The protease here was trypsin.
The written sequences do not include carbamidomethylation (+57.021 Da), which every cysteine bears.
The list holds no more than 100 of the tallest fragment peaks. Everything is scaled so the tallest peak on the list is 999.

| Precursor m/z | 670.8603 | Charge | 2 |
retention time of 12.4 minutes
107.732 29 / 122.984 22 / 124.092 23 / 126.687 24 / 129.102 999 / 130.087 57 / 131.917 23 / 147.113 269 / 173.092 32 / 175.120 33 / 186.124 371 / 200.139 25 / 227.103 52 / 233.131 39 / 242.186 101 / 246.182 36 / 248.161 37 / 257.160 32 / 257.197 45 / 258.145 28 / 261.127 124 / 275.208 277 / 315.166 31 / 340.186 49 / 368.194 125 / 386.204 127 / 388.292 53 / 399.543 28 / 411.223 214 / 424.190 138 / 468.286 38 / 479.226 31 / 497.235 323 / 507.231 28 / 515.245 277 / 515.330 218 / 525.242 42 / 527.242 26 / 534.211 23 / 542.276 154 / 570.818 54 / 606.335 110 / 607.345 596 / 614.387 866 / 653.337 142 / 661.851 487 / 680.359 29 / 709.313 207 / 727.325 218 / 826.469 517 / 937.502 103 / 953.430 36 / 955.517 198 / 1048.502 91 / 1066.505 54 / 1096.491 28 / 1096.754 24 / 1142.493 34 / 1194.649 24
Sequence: EAGKEPDPEIKK
Reliability: 0.90
Mods: none
Molecular formula: C58H97N15O21
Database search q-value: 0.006
Order not shown by the fragments: G3-K4, P6-D7, P8-E9
Identified fragments: [(129.102, "y1-18"), (614.387, "y5"), (826.469, "y7"), (661.851, "parent-18^2+"), (186.124, "internal-GK"), (497.235, "b5-18"), (275.208, "y2"), (515.245, "b5"), (147.113, "y1"), (727.325, "b7"), (709.313, "b7-18"), (955.517, "y8"), (386.204, "b4"), (368.194, "b4-18"), (606.335, "y11^2+"), (937.502, "y8-18"), (242.186, "internal-IK"), (1048.502, "b10-18"), (130.087, "y1-17"), (1066.505, "b10"), (570.818, "y10^2+"), (388.292, "y3"), (227.103, "internal-EP"), (340.186, "internal-PEI"), (257.197, "y2-18"), (525.242, "b10-17^2+"), (468.286, "internal-PEIK"), (953.430, "b9"), (257.160, "internal-AGK"), (173.092, "a2"), (315.166, "internal-GKE"), (680.359, "internal-PDPEIK"), (258.145, "internal-KE"), (1194.649, "y11-17")]